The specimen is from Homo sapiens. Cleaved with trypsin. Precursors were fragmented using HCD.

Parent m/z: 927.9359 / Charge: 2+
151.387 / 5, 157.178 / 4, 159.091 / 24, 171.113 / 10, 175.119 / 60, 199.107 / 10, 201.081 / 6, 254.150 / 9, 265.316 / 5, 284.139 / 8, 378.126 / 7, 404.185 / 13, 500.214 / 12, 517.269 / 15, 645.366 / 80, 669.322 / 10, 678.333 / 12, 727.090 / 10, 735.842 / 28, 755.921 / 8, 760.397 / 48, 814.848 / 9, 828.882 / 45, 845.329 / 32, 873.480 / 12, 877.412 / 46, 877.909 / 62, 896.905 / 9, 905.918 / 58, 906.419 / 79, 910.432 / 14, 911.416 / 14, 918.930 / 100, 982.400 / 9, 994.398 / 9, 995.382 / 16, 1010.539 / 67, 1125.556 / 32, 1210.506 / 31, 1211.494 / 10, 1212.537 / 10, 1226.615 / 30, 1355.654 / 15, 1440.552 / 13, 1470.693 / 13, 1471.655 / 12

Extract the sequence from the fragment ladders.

Given a precursor m/z of 927.9359 and a charge of 2+, the neutral mass equals 1853.857 Da.

y fragments, read from the C-terminus, starting with one water and one proton (19.018):
y1 175.119: +156.101 = R
y3 404.185: +229.066 = possibly D + N (order not shown)
y4 517.269: +113.084 = L/I
y5 645.366: +128.097 = K
y6 760.397: +115.031 = D
y7 873.480: +113.083 = L/I
y8 1010.539: +137.059 = H
y9 1125.556: +115.017 = D
y10 1226.615: +101.059 = T
y11 1355.654: +129.039 = E
y12 1470.693: +115.039 = D
Subtracting the last y ion from MH+: 384.17 = an open gap

Start at 1.007 (a proton) and follow the b series from the N-terminus:
b2 199.107: +198.100 = possibly P + T (order not shown)
b4 500.214: +301.107 = possibly D + W (order not shown)
b 845.329: +345.115 = an open gap
b 982.400: +137.071 = H
b 1210.506: +228.106 = possibly D + L/I, or E + V, or M + P (order not shown)

Joining the ladders at b 199.107 and y 1470.693: 186.07 = W

Combined: [gap 198.100]WDETDHLDKL[gap 229.066]R. These steps give only the mass of each gap. Leu and Ile weigh the same, so both are written L.

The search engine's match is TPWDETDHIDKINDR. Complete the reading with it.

198.100: TP, 198.100 by calculation
229.066: ND, 229.070 by calculation
The whole peptide comes to 1853.854 Da, against 1853.857 measured.

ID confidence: near certain, 99%
Peaks accounted for: precursor-H2O++ at 918.930, y5 at 645.366, y8 at 1010.539, y14++ 13C at 877.909, y1 at 175.119, y6 at 760.397, y14++ at 877.412, y13++ at 828.882, b7 at 845.329, y9 at 1125.556, b10 at 1210.506, y10 at 1226.615, y12++ at 735.842, W immonium at 159.091, y11 at 1355.654, y4 at 517.269, y3 at 404.185, y12 at 1470.693, b4 at 500.214, y11++ at 678.333, y7 at 873.480, y11-H2O++ at 669.322, b2 at 199.107, a2 at 171.113, b8 at 982.400, PW internal at 284.139